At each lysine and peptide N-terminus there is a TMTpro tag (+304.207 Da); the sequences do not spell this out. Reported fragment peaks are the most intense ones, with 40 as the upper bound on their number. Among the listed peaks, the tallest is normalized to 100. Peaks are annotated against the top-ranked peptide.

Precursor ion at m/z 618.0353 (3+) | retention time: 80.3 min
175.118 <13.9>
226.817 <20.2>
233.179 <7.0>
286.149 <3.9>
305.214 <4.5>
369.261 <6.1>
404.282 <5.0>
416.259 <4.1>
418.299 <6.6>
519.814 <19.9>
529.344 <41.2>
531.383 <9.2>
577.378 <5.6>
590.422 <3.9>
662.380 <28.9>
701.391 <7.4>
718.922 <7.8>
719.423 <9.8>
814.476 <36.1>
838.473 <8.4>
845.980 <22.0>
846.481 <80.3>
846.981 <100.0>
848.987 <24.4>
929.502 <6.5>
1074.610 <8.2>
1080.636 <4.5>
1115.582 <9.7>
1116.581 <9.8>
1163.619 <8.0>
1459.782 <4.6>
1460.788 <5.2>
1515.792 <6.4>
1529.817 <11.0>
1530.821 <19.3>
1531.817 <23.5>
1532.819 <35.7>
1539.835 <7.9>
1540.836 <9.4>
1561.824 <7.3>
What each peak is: 175.118 [y1], 416.259 [y4], 529.344 [y5], 701.391 [y7], 814.476 [y8], 929.502 [y9], 1115.582 [y10], 369.261 [b1^2+], 519.814 [b3^2+], 662.380 [b6^2+], 718.922 [b7^2+], 286.149 [y3-NH3], 305.214 [tag ion], 719.423 [b7^2+ isotope], 1116.581 [y10 isotope]
Potential peptides:
1. KWDLGDIIGAR (0.99)
Mods: only the fixed ones
Calculated mass: 1851.0864 Da
Precursor error: -1.2 ppm
Explained intensity: 32%
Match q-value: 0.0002
Precursor neutral mass: 1851.084 Da
Order not shown by the fragments: G5-D6, I8-A10

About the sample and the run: Enzymatic digestion was performed using trypsin. Which instrument? Orbitrap Fusion Lumos.